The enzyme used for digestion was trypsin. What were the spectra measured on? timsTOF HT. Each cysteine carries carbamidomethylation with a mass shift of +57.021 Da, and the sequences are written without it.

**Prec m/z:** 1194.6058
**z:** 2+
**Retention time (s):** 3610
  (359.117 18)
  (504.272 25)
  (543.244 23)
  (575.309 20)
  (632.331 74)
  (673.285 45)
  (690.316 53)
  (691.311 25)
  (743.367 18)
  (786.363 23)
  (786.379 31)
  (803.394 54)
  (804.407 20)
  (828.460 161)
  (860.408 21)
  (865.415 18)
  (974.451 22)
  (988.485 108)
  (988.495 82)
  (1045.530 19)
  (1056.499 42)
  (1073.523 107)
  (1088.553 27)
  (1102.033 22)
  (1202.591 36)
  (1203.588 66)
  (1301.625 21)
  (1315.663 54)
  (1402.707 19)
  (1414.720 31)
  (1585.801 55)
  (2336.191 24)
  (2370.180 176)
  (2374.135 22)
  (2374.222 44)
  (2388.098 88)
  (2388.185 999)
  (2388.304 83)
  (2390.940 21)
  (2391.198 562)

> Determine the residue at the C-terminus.
The residue is arginine (R).

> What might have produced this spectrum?
ALDNEFIGNVIDVCPVGALTDR
Probability correct: 0.99

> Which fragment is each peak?
| m/z | ion |
|---|---|
| 504.272 | y4 |
| 575.309 | y5 |
| 632.331 | y6 |
| 828.460 | y8 |
| 988.485 | y9 |
| 1202.591 | y11 |
| 1315.663 | y12 |
| 1414.720 | y13 |
| 1585.801 | y15 |
| 543.244 | b5 |
| 690.316 | b6 |
| 803.394 | b7 |
| 860.408 | b8 |
| 974.451 | b9 |
| 1073.523 | b10 |
| 1301.625 | b12 |
| 673.285 | b6-NH3 |
| 786.363 | b7-NH3 |
| 1056.499 | b10-NH3 |
| 1045.530 | a10 |
| 2388.185 | precursor |
| 359.117 | int(DNE) |

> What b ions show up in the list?
b5, b6, b7, b8, b9, b10 and b12.

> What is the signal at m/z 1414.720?
The ion y13 accounts for m/z 1414.720: the last 13 residues (VIDVCPVGALTDR), charge 1+.

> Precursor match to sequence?
Calculated m/z 1194.5968 implies an error of +7.5 ppm.

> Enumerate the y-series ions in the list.
y4, y5, y6, y8, y9, y11, y12, y13 and y15.